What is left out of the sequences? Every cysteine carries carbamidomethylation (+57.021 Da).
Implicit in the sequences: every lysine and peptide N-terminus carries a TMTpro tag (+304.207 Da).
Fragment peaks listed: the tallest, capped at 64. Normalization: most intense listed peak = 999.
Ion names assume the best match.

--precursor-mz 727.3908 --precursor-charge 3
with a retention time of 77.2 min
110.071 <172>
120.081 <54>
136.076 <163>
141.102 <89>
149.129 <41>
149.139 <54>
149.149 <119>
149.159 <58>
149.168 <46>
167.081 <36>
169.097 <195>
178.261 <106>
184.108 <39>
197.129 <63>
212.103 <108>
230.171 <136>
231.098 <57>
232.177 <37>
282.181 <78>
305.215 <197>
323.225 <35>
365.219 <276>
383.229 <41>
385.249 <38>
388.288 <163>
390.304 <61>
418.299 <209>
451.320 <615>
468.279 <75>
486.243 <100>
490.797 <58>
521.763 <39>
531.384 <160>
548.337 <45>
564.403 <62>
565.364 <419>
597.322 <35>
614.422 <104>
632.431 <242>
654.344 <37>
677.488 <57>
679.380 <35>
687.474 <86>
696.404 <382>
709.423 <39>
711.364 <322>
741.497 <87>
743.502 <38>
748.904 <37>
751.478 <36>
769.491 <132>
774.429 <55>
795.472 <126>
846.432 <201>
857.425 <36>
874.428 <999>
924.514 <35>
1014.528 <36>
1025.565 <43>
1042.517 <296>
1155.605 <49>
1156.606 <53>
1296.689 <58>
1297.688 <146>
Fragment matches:
y1: 451.320
y2: 565.364
y3: 696.404
y4: 795.472
y5: 924.514
y6: 1025.565
b1: 468.279
b2: 597.322
b3: 654.344
b4: 711.364
b5: 874.428
b7: 1042.517
b8: 1155.605
y2-NH3: 548.337
y3-NH3: 679.380
a5: 846.432
a7: 1014.528
internal PA-CO: 141.102
internal PA: 169.097
internal TE: 231.098
internal PAL: 282.181
internal PALT: 383.229
Y immonium: 136.076
intact tag: 305.215
b8 isotope: 1156.606
ID: YEGGYPALTEVMNK
ID confidence: 99%
PTMs: only the fixed ones | Formula: C86[13C]14H156N18[15N]4O29S | Matched intensity: 57% | Protein match: Protein NipSnap homolog 2 (Nipsnap2, O55126) | Organism: Mus musculus

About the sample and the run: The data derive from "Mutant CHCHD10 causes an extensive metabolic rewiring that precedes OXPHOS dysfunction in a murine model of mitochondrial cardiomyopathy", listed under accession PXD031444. The analysed material came from Mus musculus. Sample conditions: material: heart. The peptides result from digestion with trypsin. Instrument and fragmentation method: Orbitrap Fusion Lumos, HCD.